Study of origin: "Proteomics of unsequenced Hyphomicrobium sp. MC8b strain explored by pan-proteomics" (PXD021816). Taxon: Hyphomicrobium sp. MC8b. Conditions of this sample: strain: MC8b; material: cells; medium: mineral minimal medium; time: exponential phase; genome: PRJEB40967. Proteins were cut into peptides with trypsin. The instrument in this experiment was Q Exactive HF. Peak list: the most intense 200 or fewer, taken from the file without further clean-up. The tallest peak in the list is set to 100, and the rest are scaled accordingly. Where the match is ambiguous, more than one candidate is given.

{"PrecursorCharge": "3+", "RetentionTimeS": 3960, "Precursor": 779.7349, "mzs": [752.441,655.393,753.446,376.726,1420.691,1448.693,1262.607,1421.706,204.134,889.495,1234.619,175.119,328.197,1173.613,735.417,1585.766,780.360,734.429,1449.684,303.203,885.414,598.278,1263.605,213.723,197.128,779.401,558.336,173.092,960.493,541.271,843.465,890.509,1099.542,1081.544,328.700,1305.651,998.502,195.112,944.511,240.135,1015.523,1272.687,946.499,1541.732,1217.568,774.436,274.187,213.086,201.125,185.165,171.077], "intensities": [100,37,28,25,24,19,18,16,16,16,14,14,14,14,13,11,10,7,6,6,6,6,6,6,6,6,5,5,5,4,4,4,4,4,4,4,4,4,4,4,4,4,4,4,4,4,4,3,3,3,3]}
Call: DFRPSPGQITYWHPPGGLGVR (99%)
Formula: C108H157N31O28; Precursor error: +0.6 ppm; Explained intensity: 74%; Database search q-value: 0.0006; Source protein: Biotin carboxylase (SAMN04488557_2432, A0A1I7NJH5); Residues: 345-365; Neutral mass: 2336.183 Da
Labelled peaks:
752.441	y8
655.393	y7
753.446	y8 isotope
376.726	y8^2+
1420.691	a12
1448.693	b12
1262.607	b11
1421.706	a12 isotope
889.495	y9
1234.619	a11
175.119	y1
328.197	y7^2+
735.417	y8-NH3
1585.766	b13
1449.684	b12 isotope
885.414	b8
1263.605	b11 isotope
558.336	y6
541.271	b10-H2O^2+
1099.542	b10
1081.544	b10-H2O
328.700	y7^2+ isotope
998.502	b9
195.112	internal-PP
274.187	y2